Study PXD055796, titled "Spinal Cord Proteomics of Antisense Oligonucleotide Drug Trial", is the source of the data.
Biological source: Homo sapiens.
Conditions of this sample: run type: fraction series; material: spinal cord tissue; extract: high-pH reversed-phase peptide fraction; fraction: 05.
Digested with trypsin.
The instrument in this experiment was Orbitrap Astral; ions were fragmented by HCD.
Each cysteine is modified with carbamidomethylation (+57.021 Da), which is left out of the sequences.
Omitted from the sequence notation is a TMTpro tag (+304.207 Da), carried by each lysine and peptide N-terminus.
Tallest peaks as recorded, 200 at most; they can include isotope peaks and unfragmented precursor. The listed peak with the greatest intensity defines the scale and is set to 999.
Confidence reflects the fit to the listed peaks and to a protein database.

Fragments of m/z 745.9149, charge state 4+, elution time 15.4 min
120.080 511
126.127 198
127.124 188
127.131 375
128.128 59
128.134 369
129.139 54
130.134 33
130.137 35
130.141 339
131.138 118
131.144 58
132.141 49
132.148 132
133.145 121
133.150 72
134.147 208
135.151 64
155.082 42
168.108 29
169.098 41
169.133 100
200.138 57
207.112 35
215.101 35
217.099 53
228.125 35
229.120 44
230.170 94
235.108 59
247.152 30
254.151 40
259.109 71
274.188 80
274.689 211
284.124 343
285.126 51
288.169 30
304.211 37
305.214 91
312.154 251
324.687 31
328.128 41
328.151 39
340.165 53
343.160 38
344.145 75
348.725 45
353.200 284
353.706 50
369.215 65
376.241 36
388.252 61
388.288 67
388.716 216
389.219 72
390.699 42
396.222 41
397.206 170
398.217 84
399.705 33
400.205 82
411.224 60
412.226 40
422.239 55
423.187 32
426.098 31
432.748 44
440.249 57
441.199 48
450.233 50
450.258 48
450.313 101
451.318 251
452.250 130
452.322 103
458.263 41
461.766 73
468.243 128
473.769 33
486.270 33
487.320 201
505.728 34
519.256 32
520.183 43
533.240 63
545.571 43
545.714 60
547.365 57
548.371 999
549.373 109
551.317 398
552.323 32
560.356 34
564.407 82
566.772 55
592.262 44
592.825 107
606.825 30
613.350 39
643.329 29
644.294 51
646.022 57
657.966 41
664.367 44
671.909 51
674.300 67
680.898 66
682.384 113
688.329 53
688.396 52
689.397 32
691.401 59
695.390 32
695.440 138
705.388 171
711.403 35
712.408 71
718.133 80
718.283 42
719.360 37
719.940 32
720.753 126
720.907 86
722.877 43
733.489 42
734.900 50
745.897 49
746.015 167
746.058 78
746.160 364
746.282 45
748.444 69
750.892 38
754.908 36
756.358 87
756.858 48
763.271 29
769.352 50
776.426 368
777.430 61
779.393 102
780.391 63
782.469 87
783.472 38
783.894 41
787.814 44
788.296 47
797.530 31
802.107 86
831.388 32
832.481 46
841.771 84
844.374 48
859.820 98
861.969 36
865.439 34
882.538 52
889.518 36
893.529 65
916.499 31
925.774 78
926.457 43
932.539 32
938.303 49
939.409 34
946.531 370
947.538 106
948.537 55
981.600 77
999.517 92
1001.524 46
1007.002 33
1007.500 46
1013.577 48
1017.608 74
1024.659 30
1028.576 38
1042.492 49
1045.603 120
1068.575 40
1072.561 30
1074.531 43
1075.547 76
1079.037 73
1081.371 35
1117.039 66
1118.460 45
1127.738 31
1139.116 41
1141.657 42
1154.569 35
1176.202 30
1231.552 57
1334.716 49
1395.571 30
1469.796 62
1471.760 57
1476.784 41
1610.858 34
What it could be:
  M(+15.99)VPGALGVPADLAPVDVEFSFPK: 0.99
Source protein: Periaxin (PRX, Q9BXM0) | Protein's organism: Homo sapiens
Identified fragments: 451.318: y1, 548.371: y2, 274.689: y2 2+, 695.440: y3, 782.469: y4, 734.900: y10 2+, 452.250: b1, 551.317: b2, 705.388: b4, 776.426: b5, 889.518: b6, 946.531: b7, 1045.603: b8, 487.320: b2-CH4SO, 882.538: b7-CH4SO, 981.600: b8-CH4SO, 1017.608: a8, 254.151: VPG internal, 284.124: PAD internal, 312.154: PVD internal, 344.145: DVE internal, 396.222: PGALG internal, 397.206: PADL internal, 411.224: PVDV internal, 468.243: PADLA internal, 120.080: immonium F, 305.214: whole tag, 126.127: tag reporter, 127.124: tag reporter, 127.131: tag reporter, 128.128: tag reporter, 128.134: tag reporter, 129.139: tag reporter, 130.134: tag reporter, 130.137: tag reporter, 130.141: tag reporter, 131.138: tag reporter, 131.144: tag reporter, 132.141: tag reporter, 132.148: tag reporter, 133.145: tag reporter, 133.150: tag reporter, 134.147: tag reporter, 135.151: tag reporter, 285.126: PAD internal M+1, 452.322: y1 M+1, 549.373: y2 M+1, 552.323: b2 M+1, 777.430: b5 M+1, 783.472: y4 M+1, 947.538: b7 M+1, 948.537: b7 M+2